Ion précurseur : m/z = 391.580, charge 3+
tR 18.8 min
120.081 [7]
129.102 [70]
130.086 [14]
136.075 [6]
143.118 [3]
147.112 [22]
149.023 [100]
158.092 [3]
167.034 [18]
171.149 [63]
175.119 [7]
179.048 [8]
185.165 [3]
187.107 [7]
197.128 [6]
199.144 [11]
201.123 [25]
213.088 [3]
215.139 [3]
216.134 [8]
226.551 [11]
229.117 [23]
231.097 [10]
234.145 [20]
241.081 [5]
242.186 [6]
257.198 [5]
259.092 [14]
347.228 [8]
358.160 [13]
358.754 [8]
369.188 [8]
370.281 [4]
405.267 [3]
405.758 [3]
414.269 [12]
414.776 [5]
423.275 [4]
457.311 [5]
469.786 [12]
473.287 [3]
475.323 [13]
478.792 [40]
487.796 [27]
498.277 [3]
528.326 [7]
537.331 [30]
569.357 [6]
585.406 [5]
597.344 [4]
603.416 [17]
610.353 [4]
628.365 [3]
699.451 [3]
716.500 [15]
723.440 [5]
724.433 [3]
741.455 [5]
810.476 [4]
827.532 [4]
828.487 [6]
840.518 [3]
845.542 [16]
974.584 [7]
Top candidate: VVEEIKKISK (0.99)
Modified residues: none; Calculated monoisotopic mass: 1171.7176 Da; Explained intensity: 66%; Cleavages seen: 9 of 9; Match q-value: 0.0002; Observed mass: 1171.718 Da; Order taken from the database: none
What each peak is: [(147.112, "y1"), (234.145, "y2"), (347.228, "y3"), (475.323, "y4"), (603.416, "y5"), (716.500, "y6"), (358.754, "y6(2+)"), (845.542, "y7"), (423.275, "y7(2+)"), (974.584, "y8"), (487.796, "y8(2+)"), (537.331, "y9(2+)"), (199.144, "b2"), (129.102, "y1-H2O"), (130.086, "y1-NH3"), (216.134, "y2-H2O"), (457.311, "y4-H2O"), (585.406, "y5-H2O"), (827.532, "y7-H2O"), (414.269, "y7-H2O(2+)"), (478.792, "y8-H2O(2+)"), (528.326, "y9-H2O(2+)"), (171.149, "a2"), (201.123, "int. IS"), (229.117, "int. VE"), (231.097, "int. EE-CO"), (241.081, "int. EE-H2O"), (242.186, "int. IK"), (257.198, "int. KK"), (259.092, "int. EE"), (358.160, "int. VEE"), (370.281, "int. IKK")]

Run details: Species: Fervidobacterium changbaicum. The digest was prepared with trypsin. MS used: Orbitrap Exploris 480.